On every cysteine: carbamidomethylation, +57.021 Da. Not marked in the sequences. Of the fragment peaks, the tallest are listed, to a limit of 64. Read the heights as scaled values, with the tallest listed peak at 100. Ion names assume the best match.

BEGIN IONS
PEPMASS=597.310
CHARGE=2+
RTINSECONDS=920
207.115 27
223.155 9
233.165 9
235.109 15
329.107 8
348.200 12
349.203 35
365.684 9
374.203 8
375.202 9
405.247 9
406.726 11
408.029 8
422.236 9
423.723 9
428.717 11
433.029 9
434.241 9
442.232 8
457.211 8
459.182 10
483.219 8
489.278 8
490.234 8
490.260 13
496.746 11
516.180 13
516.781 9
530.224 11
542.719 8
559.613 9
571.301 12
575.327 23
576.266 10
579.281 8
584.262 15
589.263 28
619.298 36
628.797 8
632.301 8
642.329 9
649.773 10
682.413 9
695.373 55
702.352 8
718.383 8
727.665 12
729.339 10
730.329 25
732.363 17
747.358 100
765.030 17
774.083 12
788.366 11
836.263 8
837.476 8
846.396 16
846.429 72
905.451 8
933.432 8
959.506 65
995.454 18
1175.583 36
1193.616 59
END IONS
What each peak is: 207.12 = a2; 235.11 = b2; 423.72 = y7++; 490.26 = y4; 575.33 = b5; 619.30 = y5; 729.34 = y6-H2O; 730.33 = y6-NH3; 747.36 = y6; 846.43 = y7; 959.51 = y8; 1193.62 = prec
Assignment: YALVQELN[Deamidated]SR
Reliability: high
Chemical formula: C52H84N14O18; Explained intensity: 42%; Bonds covered: 5 of 9; Protein match: SufBD protein (Amuc_0489, B2UNV7); Location: 216-225; Species: Akkermansia muciniphila; Order not fixed by the main ion series: Y1-A2, L7-R10

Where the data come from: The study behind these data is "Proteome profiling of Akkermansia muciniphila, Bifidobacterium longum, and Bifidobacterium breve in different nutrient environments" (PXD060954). The sample was sourced from Akkermansia muciniphila ATCC BAA-835. Enzyme used for proteolysis: trypsin. Which instrument? timsTOF Pro.